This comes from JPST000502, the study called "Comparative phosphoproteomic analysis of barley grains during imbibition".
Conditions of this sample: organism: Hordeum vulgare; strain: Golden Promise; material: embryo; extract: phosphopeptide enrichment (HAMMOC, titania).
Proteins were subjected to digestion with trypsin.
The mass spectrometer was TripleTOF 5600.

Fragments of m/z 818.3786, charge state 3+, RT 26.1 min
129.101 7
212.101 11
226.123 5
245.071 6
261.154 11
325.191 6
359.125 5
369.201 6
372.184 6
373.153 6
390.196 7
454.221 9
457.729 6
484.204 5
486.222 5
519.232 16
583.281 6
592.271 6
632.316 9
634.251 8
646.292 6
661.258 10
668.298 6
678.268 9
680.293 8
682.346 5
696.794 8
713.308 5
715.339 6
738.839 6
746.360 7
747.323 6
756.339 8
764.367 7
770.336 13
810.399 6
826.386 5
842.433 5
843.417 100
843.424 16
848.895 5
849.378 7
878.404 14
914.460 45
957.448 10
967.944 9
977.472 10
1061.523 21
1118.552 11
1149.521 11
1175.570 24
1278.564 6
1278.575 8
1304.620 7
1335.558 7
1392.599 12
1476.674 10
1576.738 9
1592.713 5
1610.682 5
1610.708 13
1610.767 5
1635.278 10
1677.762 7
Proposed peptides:
#1 KYGQDATNVGDEGGFAPNIQ(+0.98)ENK | 98%
Modified residues: deamidation on Q20; Formula: C104H157N29O40; Monoisotopic mass: 2452.1143 Da; Precursor mass error: -0.1 ppm; Intensity explained: 69%; Cleavages seen: 15 of 22; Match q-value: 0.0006; Observed mass: 2452.114 Da
Marked peaks: {"261.154": "y2", "390.196": "y3", "519.232": "y4", "632.316": "y5", "746.360": "y6", "843.417": "y7", "914.460": "y8", "457.729": "y8 2+", "1061.523": "y9", "1118.552": "y10", "1175.570": "y11", "1304.620": "y12", "1476.674": "y14", "738.839": "y14 2+", "592.271": "b5", "764.367": "b7", "878.404": "b8", "977.472": "b9", "1149.521": "b11", "1278.564": "b12", "1335.558": "b13", "668.298": "b13 2+", "1392.599": "b14", "696.794": "b14 2+", "770.336": "b15 2+", "1610.708": "b16", "967.944": "b19 2+", "129.101": "y1-H2O", "372.184": "y3-H2O", "826.386": "y7-NH3", "646.292": "b6-NH3", "747.323": "b7-NH3", "1592.713": "b16-H2O", "212.101": "int(PN)", "486.222": "int(NIQ(+0.98)E)"}